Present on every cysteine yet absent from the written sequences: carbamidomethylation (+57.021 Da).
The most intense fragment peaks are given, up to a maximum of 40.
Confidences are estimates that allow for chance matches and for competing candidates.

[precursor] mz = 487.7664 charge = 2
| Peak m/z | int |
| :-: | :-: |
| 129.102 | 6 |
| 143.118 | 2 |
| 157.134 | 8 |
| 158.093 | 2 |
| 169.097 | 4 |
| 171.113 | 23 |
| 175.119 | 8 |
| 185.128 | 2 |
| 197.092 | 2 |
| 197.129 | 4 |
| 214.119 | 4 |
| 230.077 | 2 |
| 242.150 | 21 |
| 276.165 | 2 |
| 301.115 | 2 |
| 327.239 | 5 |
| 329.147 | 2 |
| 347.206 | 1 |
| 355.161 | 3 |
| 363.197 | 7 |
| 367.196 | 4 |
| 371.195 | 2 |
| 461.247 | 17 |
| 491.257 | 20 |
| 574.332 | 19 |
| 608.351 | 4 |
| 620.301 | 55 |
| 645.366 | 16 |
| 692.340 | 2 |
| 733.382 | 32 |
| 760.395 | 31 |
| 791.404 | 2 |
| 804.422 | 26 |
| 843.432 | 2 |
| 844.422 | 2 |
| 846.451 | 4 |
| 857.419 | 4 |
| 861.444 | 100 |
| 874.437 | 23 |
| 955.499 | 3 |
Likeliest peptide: IGAIEQSTR
Confidence: 99%
Elemental formula: C40H71N13O15
Precursor neutral mass: 973.518 Da
Order not fixed by the main ion series: none
Interpreted peaks:
a2 143.118
int. AI-CO 157.134
y1-NH3 158.093
b2 171.113
y1 175.119
int. AI 185.128
b3 242.150
y2 276.165
y3 363.197
y6^2+ 367.196
int. IEQ 371.195
y4 491.257
y5 620.301
y6 733.382
y7 804.422
y8-H2O 843.432
y8-NH3 844.422
y8 861.444

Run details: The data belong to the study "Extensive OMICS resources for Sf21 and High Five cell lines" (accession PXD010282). Species listed for the study: Spodoptera frugiperda and Trichoplusia ni. The sample was digested using trypsin. Peaks come from MaxQuant's processed lists, in which most multiply charged fragments are given as 1+.